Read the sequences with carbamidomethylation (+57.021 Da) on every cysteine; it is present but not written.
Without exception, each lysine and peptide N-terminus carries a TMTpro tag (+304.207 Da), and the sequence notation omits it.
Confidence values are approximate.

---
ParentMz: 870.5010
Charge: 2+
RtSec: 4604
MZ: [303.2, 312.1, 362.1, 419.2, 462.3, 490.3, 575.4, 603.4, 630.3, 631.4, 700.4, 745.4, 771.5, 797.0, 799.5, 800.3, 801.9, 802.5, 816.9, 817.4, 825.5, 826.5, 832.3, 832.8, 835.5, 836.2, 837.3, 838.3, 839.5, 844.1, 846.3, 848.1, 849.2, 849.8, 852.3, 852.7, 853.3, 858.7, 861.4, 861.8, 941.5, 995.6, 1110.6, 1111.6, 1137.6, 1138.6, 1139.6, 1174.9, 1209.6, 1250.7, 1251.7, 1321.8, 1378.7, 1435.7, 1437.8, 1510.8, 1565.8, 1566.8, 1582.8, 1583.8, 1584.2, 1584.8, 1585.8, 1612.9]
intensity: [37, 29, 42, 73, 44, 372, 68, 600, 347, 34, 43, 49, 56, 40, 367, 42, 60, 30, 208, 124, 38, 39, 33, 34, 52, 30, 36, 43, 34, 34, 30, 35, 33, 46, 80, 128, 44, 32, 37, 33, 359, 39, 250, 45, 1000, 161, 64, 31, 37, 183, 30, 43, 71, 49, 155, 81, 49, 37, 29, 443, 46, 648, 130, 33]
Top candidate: GGALPVPVDVVEQR 99%
Modifications: only the fixed ones
Chemical formula: C71[13C]7H131N19[15N]2O23
Calculated mass: 1738.9902 Da
Precursor error: -1.6 ppm
From protein: Multifunctional fusion protein (secF, A0A291Q185)
Organism: Streptomyces formicae
Measured neutral mass: 1738.987 Da
Peaks accounted for: 1137.6 (y_10) | 603.4 (b_4) | 490.3 (b_3) | 799.5 (b_6) | 941.5 (y_8) | 630.3 (y_5) | 1110.6 (b_9) | 1250.7 (y_11) | 1138.6 (y_10 iso1) | 1437.8 (b_12) | 419.2 (b_2) | 1378.7 (y_13) | 575.4 (a_4) | 771.5 (a_6) | 745.4 (y_6) | 1565.8 (b_13) | 1111.6 (b_9 iso1) | 462.3 (a_3) | 1321.8 (y_12) | 700.4 (b_5) | 362.1 (b_1) | 800.3 (b_6 iso1) | 995.6 (b_8) | 826.5 (y_7-H2O) | 303.2 (y_2) | 1209.6 (b_10) | 1566.8 (b_13 iso1) | 631.4 (y_5 iso1) | 1251.7 (y_11 iso1)

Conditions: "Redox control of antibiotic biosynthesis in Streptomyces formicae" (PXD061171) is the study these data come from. In terms of species, the sample is from Streptomyces formicae. The sample: material: whole-cell biomass; medium: SFM agar; time: 5 days growth. The digest was prepared with trypsin. The spectra come from Orbitrap Eclipse, and fragmentation was by CID. MS2 resolution: low (0.5 m/z tolerance).